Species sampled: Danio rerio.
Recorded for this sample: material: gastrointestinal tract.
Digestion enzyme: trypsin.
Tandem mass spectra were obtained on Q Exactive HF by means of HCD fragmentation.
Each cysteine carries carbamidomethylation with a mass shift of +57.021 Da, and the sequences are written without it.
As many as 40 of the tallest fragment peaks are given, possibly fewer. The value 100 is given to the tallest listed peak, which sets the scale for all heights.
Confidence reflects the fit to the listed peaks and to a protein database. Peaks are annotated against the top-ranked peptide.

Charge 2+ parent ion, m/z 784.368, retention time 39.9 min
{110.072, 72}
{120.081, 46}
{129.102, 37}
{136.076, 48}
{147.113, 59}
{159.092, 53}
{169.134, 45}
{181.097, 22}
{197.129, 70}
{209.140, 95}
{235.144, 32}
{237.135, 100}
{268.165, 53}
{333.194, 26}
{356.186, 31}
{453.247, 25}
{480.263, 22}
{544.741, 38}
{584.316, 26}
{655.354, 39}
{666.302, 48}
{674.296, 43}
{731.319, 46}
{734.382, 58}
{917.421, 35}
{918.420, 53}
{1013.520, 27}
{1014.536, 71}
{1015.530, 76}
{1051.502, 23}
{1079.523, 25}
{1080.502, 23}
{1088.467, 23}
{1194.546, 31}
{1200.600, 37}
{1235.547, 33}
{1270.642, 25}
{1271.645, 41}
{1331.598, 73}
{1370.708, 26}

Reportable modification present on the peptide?
No, there is none to report.

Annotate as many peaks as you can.
* 147.113 = y1
* 333.194 = y2
* 480.263 = y3
* 1080.502 = y8
* 1194.546 = y9
* 1331.598 = y10
* 666.302 = y10++
* 237.135 = b2
* 1088.467 = b9
* 544.741 = b9++
* 1235.547 = b10
* 129.102 = y1-H2O
* 356.186 = b3-H2O
* 209.140 = a2
* 110.072 = Imm-H
* 120.081 = Imm-F
* 159.092 = Imm-W

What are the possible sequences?
HVHNDNELEFWK - 99%